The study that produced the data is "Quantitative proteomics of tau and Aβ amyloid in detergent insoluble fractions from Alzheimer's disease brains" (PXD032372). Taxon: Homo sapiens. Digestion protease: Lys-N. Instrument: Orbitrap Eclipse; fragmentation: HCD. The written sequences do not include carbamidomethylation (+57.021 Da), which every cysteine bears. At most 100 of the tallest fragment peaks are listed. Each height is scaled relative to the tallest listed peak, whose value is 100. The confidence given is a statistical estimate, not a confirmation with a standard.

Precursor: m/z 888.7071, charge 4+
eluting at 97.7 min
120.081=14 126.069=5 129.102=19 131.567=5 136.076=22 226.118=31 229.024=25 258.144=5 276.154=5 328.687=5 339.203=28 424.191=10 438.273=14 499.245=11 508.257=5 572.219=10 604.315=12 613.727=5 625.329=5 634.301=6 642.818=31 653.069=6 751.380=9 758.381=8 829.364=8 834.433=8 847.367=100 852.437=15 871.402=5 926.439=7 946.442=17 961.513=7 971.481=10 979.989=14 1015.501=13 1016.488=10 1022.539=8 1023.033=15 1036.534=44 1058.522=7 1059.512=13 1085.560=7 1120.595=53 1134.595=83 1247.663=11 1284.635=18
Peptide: RAASAFFTYVSLSQEGRSLPVPQLVPETEDEK
Confidence: highly likely
Mods: none
Calculated monoisotopic mass: 3550.7944 Da
Backbone bonds with an ion: 11 of 31
Source protein: Cytosolic acyl coenzyme A thioester hydrolase (ACOT7, O00154)
Protein's organism: Homo sapiens
Observed mass: 3550.799 Da
Order not shown by the fragments: R1-F6, V10-S18, P20-V21, P22-Q23, P26-D30, E31-K32
Peak assignments:
120.081 → Imm-F
129.102 → y_1-H2O
136.076 → Imm-Y
226.118 → int(PQ)
258.144 → y_2-H2O
276.154 → y_2
339.203 → int(PQL)
424.191 → y_7(2+)
438.273 → int(VPQL)
499.245 → b_9-H2O(2+)
508.257 → b_9(2+)
572.219 → int(PETED)
604.315 → b_6
634.301 → y_11-NH3(2+)
642.818 → y_11(2+)
751.380 → b_7
829.364 → y_7-H2O
834.433 → b_8-H2O
847.367 → y_7
852.437 → b_8
946.442 → y_8
971.481 → b_18-NH3(2+)
979.989 → b_18(2+)
1015.501 → b_9
1036.534 → b_19(2+)
1059.512 → y_9
1134.595 → b_21(2+)
1284.635 → y_11